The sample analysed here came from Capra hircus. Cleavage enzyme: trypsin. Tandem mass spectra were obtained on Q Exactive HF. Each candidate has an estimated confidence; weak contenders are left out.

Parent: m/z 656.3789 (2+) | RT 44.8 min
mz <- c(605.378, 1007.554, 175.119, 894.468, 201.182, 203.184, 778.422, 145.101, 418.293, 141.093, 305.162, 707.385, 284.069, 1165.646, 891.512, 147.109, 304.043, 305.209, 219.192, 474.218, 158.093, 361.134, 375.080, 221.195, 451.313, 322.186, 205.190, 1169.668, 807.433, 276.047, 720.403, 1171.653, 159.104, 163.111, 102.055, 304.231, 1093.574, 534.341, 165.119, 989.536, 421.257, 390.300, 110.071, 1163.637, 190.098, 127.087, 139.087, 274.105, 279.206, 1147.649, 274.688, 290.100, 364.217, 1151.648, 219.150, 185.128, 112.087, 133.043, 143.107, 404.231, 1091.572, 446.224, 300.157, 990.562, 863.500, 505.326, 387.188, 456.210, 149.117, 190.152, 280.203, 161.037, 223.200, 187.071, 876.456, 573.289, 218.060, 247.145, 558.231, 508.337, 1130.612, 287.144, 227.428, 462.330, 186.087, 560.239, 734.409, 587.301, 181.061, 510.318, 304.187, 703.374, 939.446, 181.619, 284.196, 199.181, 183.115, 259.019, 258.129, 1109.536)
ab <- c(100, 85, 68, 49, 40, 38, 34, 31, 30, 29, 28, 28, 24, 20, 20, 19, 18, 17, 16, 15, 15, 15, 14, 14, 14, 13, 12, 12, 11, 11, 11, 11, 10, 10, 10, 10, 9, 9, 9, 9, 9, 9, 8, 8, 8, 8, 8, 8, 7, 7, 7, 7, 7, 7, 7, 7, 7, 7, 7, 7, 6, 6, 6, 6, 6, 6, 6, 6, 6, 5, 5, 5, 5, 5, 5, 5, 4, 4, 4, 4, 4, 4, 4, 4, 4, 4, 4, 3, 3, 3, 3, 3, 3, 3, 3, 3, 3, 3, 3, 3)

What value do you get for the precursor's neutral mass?
1310.743 Da, obtained as 2 × (m/z − 1.00728).

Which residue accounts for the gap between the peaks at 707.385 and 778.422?
A difference of 71.037 is observed; it matches alanine (A), residue mass 71.037.

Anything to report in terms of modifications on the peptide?
Yes. To be listed: an iTRAQ 8-plex tag on the N-terminus.

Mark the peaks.
y1 +R (175.119), y2 +F (322.186), y3 +V (421.257), y4 +L (534.341), y5 +A (605.378), y6 +D (720.403), y7 +S (807.433), y8 +S (894.468), b1 +[+304.2054]-L (418.293), b2 +S (505.326), b4 +SD (707.385), b5 +A (778.422), b6 +L (891.512), b7 +V (990.562), y1-17 (158.093), y2-17 (305.162), y3-17 (404.231), y6-17 (703.374), y8-18 (876.456), a1 (390.300), int. SDA (274.105), int. ALV (284.196), int. SSD (290.100), int. DAL (300.157), int. SSDA (361.134), int. SDAL (387.188), immonium R-17 (112.087), tag ion (305.209)

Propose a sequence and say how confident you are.
[+304.2054]-LSSDALVFR
Match probability: 99%